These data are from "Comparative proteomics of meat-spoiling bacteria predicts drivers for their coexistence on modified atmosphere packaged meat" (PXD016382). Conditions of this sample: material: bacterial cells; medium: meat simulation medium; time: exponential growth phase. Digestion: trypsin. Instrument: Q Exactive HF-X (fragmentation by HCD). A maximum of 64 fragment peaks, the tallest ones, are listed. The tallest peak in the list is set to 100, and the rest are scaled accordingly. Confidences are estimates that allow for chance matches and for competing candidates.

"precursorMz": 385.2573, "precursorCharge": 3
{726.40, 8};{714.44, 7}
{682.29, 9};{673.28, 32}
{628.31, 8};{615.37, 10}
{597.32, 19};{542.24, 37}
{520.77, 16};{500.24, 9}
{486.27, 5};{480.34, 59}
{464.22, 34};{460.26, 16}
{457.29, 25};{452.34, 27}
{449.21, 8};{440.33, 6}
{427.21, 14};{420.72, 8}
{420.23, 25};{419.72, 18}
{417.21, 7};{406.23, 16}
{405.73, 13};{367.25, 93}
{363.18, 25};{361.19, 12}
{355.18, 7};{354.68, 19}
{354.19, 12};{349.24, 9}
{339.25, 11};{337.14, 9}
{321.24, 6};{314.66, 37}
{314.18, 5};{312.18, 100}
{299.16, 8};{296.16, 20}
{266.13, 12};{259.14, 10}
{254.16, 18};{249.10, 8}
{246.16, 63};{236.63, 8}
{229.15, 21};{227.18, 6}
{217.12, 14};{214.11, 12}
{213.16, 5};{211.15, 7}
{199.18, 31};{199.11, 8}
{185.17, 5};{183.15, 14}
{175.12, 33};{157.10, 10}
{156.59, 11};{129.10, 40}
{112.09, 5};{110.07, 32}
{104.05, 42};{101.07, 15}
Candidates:
1. KVIVVSAPGKR (0.90)
Formula: C52H96N16O13 | Mass error: +13.7 ppm | Cleavages seen: 4 of 10 | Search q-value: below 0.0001 | Order taken from the database: K1-V4, S6-A7, P8-K10
Identified fragments: 112.09 immonium R-NH3, 175.12 y1+, 211.15 b2-NH3+, 229.15 y4++, 349.24 b7++, 440.33 b4+, 457.29 y4+, 615.37 y6+, 714.44 y7+